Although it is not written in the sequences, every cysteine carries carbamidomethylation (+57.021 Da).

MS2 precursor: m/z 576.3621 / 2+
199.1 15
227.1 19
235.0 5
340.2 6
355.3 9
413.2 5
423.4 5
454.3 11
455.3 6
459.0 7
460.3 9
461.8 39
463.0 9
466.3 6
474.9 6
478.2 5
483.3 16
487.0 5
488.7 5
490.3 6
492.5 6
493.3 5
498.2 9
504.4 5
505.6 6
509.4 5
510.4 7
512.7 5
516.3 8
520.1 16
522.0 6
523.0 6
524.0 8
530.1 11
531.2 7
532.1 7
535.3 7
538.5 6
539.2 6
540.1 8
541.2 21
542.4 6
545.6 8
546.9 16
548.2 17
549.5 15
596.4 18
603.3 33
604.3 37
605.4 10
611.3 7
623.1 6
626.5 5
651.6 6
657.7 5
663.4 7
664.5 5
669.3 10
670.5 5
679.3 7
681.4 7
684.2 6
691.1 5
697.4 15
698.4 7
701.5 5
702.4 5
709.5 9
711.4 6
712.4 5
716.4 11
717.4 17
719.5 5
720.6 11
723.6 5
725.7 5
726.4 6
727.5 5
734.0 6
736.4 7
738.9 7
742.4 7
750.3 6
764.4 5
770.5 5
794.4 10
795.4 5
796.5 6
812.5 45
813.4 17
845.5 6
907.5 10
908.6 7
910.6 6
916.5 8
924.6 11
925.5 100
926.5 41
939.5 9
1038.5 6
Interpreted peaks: 355.3 -> y3 | 483.3 -> y4 | 596.4 -> y5 | 697.4 -> y6 | 812.5 -> y7 | 925.5 -> y8 | 1038.5 -> y9 | 227.1 -> b2 | 340.2 -> b3 | 669.3 -> b6 | 910.6 -> b8 | 794.4 -> y7-18 | 907.5 -> y8-18 | 199.1 -> a2 | 670.5 -> b6 isotope | 698.4 -> y6 isotope | 813.4 -> y7 isotope | 908.6 -> y8-18 isotope | 926.5 -> y8 isotope
Leading candidate: LLLDTLQLSK(+8.01), very high
Elemental formula: C46[13C]6H94N10[15N]2O16; Cleavages seen: 8 of 9; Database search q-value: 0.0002; From protein: Phosphatidylinositol 3,4,5-trisphosphate 5-phosphatase 2 (INPPL1, O15357); Measured neutral mass: 1150.710 Da

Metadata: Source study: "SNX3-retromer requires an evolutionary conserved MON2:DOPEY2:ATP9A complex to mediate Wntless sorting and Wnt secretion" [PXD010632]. The sample was sourced from Homo sapiens. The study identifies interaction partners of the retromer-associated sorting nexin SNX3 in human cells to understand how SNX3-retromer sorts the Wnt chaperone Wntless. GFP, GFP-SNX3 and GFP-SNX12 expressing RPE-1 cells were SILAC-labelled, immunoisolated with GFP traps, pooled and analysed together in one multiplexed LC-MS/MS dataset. Conditions of this sample: strain: RPE-1; material: cell lysate; extract: GFP nanotrap immunoprecipitation; silac channels: GFP (light), GFP-SNX3 (medium), GFP-SNX12 (heavy). Protease for the digest: trypsin. Spectra were acquired by CID fragmentation; the instrument was LTQ Orbitrap Velos. Fragment tolerance: 0.5 m/z.